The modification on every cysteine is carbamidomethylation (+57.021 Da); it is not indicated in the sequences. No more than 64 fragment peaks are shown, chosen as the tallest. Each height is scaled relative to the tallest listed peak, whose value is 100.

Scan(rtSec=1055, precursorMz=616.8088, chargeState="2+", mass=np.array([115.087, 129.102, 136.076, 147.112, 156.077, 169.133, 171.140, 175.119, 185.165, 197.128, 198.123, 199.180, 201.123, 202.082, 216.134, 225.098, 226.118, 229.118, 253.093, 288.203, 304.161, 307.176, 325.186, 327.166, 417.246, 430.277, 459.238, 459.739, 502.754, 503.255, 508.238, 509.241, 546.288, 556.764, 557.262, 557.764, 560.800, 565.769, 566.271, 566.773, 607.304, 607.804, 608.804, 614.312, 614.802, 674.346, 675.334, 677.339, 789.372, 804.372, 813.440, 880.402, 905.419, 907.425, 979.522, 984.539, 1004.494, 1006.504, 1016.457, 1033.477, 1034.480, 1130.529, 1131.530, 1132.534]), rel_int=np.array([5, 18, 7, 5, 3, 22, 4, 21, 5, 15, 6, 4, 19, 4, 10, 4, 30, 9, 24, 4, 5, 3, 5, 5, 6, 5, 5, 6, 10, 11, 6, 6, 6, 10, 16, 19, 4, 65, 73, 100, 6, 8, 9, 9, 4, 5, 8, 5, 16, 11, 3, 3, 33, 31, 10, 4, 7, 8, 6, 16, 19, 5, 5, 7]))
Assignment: DLSKDDEAALR, 0.90
Calculated monoisotopic mass: 1231.6044 Da | Precursor error: -1.1 ppm | Share of listed intensity explained: 14% | Bonds covered: 7 of 10 | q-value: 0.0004 | Precursor neutral mass: 1231.603 Da
Peak annotations: 175.119 [y1], 201.123 [a2], 229.118 [b2], 288.203 [y2], 430.277 [y4], 459.238 [y8 2+], 502.754 [y9 2+], 503.255 [y9 2+ M+1], 607.804 [precursor-H2O 2+], 674.346 [y6], 789.372 [y7], 1004.494 [y9]
Likely interfering peptide: VPQTEEELER (2+), giving 197.128 [b2], 304.161 [y2], 325.186 [b3], 417.246 [y3], 546.288 [y4], 675.334 [y5], 804.372 [y6], 905.419 [y7], 1033.477 [y8], 1130.529 [y9]

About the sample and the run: The digesting enzyme was trypsin. Precursors were fragmented using HCD; instrument: Orbitrap Fusion.